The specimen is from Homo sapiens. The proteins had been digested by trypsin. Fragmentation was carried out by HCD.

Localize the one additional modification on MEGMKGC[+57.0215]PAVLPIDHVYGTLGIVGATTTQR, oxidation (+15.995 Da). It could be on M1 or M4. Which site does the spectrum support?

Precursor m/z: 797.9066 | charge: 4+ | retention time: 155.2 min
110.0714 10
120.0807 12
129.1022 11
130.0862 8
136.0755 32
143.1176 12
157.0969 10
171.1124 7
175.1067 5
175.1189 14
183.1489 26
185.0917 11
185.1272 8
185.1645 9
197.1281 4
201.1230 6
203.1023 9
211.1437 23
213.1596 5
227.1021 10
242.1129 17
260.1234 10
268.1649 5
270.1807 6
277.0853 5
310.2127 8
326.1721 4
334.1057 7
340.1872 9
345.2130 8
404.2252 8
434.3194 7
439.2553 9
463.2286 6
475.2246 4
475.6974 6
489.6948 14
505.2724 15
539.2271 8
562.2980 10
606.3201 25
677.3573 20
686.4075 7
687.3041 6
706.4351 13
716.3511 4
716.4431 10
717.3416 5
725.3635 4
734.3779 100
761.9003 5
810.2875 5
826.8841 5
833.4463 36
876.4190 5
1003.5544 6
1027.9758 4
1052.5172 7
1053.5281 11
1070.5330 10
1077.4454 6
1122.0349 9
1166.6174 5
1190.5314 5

The evidence from b2 at 277.0853 and b3 at 334.1057 fits M1 and not M4. The modification resides on M1; written in full, M[+15.9949]EGMKGC[+57.0215]PAVLPIDHVYGTLGIVGATTTQR.

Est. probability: 95%
Peak labels: 110.0714 is imm. H, 129.1022 is int. VG-CO, 136.0755 is imm. Y, 143.1176 is int. AV-CO, 157.0969 is int. VG, 171.1124 is int. AV, 175.1067 is int. TT-CO, 175.1189 is y1, 183.1489 is int. LP-CO, 185.0917 is int. TT-H2O, 185.1645 is int. VL-CO, 203.1023 is int. TT, 211.1437 is int. LP, 213.1596 is int. VL, 268.1649 is int. PAV, 270.1807 is int. GIV, 277.0853 is b2, 310.2127 is int. VLP, 326.1721 is int. PID, 334.1057 is b3, 404.2252 is y3, 439.2553 is int. LPID, 463.2286 is int. PIDH, 489.6948 is b9++, 505.2724 is y4, 539.2271 is b10++, 562.2980 is int. PIDHV, 606.3201 is y5, 677.3573 is y6, 725.3635 is int. PIDHVY, 734.3779 is y7, 810.2875 is b7, 826.8841 is b15++, 833.4463 is y8, 876.4190 is b16++, 1003.5544 is y10, 1027.9758 is b19-H2O++, 1077.4454 is b10, 1122.0349 is b21++, 1190.5314 is b11